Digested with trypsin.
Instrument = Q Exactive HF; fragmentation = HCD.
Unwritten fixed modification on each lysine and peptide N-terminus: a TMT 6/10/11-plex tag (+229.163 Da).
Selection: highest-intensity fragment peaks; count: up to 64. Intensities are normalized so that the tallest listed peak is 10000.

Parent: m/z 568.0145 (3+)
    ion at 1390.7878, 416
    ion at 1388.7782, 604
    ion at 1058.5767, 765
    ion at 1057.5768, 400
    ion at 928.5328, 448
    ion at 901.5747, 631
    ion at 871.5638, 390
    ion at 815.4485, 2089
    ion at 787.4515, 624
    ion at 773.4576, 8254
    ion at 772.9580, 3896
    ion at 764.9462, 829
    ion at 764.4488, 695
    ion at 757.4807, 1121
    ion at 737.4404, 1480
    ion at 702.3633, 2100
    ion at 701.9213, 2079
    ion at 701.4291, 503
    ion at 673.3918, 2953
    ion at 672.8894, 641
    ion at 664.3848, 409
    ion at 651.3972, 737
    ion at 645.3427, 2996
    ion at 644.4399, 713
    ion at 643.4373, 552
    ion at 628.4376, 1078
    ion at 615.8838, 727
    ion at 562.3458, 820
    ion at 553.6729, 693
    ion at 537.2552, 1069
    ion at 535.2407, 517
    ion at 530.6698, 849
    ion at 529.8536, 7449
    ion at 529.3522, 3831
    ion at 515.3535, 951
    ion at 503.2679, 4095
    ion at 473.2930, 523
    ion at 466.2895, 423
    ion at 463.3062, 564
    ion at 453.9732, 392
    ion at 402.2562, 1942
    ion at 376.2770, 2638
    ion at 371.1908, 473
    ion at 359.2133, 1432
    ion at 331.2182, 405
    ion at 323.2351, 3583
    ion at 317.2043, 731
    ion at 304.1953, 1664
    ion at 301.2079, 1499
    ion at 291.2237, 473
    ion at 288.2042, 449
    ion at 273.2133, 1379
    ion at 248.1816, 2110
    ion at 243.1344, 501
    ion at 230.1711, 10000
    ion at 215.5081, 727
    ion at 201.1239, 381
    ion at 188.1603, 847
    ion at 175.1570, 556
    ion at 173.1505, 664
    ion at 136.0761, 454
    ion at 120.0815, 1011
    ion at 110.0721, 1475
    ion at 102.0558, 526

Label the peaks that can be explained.
102.0558 imm E, 230.1711 intact tag, 273.2133 a1+, 301.2079 b1+, 323.2351 y3++, 376.2770 y1+, 402.2562 b2+, 473.2930 b3+, 515.3535 y2-NH3+, 529.3522 y7++, 562.3458 parent-NH3+++, 628.4376 y3-NH3+, 645.3427 b5+, 702.3633 b6+, 757.4807 y4-NH3+, 787.4515 a7+, 815.4485 b7+, 928.5328 b8+, 1057.5768 b9+

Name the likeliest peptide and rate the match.
#1 ATAGDGLIELRK [99%]

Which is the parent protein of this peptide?
Prohibitin 1 (PHB1, P35232), residues 229 to 240.

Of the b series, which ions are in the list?
b1, b2, b3, b5, b6, b7, b8 and b9.